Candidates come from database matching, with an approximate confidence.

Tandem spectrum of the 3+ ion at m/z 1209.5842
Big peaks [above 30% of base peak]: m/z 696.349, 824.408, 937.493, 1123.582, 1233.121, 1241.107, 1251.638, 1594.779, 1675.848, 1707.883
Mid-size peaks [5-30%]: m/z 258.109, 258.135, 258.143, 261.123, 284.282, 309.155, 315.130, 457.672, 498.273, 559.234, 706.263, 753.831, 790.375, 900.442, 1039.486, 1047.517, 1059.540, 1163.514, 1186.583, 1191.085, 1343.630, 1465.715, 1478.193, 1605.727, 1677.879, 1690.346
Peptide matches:
  LDDTNPSKEDVEYVNSILEDVQWIQSGLYEK | 90%
Modified residues: none
Calculated monoisotopic mass: 3625.7312 Da
Cleavages seen: 11 of 30
From protein: glutamine--tRNA ligase (PTTT1_LOCUS32853, A0A8J9X464)
Protein positions: 39-69
Protein's organism: Phaeodactylum tricornutum
Measured neutral mass: 3625.731 Da
Peaks accounted for: [(258.143, "y2-18"), (559.234, "b5"), (696.349, "y6"), (753.831, "b13^2+"), (824.408, "y7"), (937.493, "y8"), (1123.582, "y9"), (1251.638, "y10"), (1465.715, "y12"), (1594.779, "y13"), (1605.727, "b14"), (1707.883, "y14")]

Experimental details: Species of origin: Phaeodactylum tricornutum. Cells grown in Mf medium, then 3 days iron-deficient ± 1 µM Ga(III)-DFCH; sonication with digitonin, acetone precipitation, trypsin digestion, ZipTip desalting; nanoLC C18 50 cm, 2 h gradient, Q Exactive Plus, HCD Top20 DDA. Recorded for this sample: material: cells. The proteins had been digested by trypsin. Source instrument: Q Exactive Plus.